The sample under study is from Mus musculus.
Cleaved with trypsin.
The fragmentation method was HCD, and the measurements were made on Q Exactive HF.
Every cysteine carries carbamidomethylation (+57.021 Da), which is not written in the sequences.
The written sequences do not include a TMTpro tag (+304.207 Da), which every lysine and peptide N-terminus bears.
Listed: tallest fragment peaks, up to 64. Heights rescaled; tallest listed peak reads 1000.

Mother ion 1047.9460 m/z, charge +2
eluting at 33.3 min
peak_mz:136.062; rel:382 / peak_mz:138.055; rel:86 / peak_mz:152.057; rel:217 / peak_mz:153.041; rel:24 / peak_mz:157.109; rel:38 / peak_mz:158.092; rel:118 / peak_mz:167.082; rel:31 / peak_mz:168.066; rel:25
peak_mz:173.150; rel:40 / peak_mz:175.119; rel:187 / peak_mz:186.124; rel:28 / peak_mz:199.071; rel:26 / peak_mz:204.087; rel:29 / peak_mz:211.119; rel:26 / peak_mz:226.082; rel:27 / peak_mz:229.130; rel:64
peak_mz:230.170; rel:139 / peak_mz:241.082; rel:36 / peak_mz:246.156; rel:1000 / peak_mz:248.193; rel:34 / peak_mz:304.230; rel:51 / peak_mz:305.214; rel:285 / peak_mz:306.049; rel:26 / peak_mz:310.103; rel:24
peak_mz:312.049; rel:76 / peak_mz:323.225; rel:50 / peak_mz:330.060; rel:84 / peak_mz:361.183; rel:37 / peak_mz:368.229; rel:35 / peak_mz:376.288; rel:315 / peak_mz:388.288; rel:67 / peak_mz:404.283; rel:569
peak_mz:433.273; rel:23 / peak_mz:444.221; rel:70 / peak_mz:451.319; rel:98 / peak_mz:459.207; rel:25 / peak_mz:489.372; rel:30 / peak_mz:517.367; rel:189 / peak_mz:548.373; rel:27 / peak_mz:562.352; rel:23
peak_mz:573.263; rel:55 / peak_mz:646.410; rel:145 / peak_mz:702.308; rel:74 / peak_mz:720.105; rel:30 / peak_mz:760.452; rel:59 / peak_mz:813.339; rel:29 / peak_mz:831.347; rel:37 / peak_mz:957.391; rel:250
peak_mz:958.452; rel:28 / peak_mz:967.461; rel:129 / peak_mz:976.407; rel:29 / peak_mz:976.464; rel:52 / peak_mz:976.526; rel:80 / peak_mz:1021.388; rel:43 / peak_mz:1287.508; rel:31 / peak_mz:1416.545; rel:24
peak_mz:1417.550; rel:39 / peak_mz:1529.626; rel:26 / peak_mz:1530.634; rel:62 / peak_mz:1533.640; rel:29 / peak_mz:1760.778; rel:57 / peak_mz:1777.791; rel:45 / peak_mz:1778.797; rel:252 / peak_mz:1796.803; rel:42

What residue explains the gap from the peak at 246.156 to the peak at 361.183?
The gap is 115.027, which matches aspartate (D), residue mass 115.027.

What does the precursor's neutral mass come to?
Multiplying (m/z − 1.00728) by 2 gives a neutral mass of 2093.877 Da.

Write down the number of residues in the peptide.
It has 15 residues.

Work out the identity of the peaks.
175.119 y1, 246.156 y2, 361.183 y3, 404.283 b1, 517.367 b2, 646.410 b3, 760.452 b4, 976.526 b6, 157.109 y1-H2O, 158.092 y1-NH3, 229.130 y2-NH3, 444.221 y4-CH4SO, 573.263 y5-CH4SO, 702.308 y6-CH4SO, 831.347 y7-CH4SO, 1021.388 y9-H3PO4, 376.288 a1, 489.372 a2, 305.214 intact tag

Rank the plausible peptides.
VIENTDGS(+79.97)EEEM(+15.99)DAR - 98%

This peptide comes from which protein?
Myosin-11 (Myh11, O08638), residues 1947 to 1961.

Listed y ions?
y1, y2 and y3.

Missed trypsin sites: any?
It has none.